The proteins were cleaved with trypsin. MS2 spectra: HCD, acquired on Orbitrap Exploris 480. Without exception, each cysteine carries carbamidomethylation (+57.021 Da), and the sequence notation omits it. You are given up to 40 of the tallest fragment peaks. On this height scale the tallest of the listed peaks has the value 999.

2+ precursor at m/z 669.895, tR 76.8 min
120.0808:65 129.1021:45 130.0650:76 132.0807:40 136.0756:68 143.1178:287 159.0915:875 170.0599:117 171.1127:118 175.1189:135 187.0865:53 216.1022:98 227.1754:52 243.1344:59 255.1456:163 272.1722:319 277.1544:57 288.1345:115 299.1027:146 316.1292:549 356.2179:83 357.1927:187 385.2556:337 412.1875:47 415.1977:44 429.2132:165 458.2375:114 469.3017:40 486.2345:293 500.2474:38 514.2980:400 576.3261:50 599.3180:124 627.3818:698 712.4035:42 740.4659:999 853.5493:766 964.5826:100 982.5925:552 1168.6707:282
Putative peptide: AVWEILLEIPR
Confidence: 0.99
Molecular formula: C64H103N15O16; Share of listed intensity explained: 90%; Backbone bonds with an ion: 9 of 10; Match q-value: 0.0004; Order not fixed by the main ion series: A1-V2
Peak annotations:
120.0808 65 unknown
129.1021 45 unknown
130.0650 76 unknown
132.0807 40 unknown
136.0756 68 unknown
143.1178 287 a2
159.0915 875 W immonium
170.0599 117 unknown
171.1127 118 b2
175.1189 135 y1
187.0865 53 unknown
216.1022 98 unknown
227.1754 52 int IL
243.1344 59 int EI
255.1456 163 y2-NH3
272.1722 319 y2
277.1544 57 unknown
288.1345 115 int WE-CO
299.1027 146 unknown
316.1292 549 int WE
356.2179 83 int EIL
357.1927 187 b3
385.2556 337 y3
412.1875 47 unknown
415.1977 44 int VWE
429.2132 165 int WEI
458.2375 114 a4
469.3017 40 int EILL
486.2345 293 b4
500.2474 38 unknown
514.2980 400 y4
576.3261 50 y9-NH3++
599.3180 124 b5
627.3818 698 y5
712.4035 42 b6
740.4659 999 y6
853.5493 766 y7
964.5826 100 y8-H2O
982.5925 552 y8
1168.6707 282 y9